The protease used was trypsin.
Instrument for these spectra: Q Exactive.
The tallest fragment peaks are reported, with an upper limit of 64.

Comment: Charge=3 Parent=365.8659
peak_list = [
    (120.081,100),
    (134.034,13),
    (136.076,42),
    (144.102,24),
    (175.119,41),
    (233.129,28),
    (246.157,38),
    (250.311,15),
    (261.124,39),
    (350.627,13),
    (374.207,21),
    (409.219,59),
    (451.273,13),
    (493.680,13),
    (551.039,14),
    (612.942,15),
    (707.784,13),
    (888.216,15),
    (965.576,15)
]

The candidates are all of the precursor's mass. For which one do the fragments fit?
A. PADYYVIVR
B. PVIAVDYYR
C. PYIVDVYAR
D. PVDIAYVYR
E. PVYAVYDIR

The answer is C.

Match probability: 0.99
Identified fragments:
- immonium Y, 136.076
- y1, 175.119
- a2, 233.129
- y2, 246.157
- b2, 261.124
- b3, 374.207
- y3, 409.219